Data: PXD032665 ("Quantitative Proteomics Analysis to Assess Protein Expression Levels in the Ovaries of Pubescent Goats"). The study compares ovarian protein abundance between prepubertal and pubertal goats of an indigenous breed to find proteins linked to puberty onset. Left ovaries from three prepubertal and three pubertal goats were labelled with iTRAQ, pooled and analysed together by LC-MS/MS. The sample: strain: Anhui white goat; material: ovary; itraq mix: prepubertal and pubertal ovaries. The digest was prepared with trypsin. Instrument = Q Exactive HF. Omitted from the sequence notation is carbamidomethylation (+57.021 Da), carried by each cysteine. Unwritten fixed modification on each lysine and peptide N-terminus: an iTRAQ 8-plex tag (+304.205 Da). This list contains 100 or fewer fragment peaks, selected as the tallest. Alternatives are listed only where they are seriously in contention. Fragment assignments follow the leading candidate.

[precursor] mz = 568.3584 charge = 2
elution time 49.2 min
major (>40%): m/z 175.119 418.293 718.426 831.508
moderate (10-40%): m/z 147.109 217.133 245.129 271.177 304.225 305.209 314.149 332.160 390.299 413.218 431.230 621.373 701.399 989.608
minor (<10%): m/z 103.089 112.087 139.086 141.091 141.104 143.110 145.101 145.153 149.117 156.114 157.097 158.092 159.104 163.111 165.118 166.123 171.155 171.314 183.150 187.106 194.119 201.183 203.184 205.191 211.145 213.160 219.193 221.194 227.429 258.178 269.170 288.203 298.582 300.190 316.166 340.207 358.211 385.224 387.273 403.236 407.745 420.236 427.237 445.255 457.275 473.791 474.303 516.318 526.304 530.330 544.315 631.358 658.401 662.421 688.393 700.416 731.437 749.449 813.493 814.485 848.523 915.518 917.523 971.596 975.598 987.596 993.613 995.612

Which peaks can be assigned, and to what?
m/z 175.119: y1+ +R
m/z 288.203: y2+ +I
m/z 387.273: y3+ +V
m/z 474.303: y4+ +S
m/z 621.373: y5+ +F
m/z 718.426: y6+ +P
m/z 418.293: b1+ +L
m/z 662.421: b3+ +PF
m/z 749.449: b4+ +S
m/z 848.523: b5+ +V
m/z 158.092: y1-NH3+
m/z 271.177: y2-NH3+
m/z 457.275: y4-NH3+
m/z 700.416: y6-H2O+
m/z 701.399: y6-NH3+
m/z 731.437: b4-H2O+
m/z 390.299: a1+
m/z 187.106: internal SV
m/z 213.160: internal VI
m/z 217.133: internal PF-CO
m/z 245.129: internal PF
m/z 300.190: internal SVI
m/z 314.149: internal PFS-H2O
m/z 332.160: internal PFS
m/z 431.230: internal PFSV
m/z 544.315: internal PFSVI
m/z 112.087: immonium R-NH3

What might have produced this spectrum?
LPFSVIR
Certainty: 99%
Runners-up: none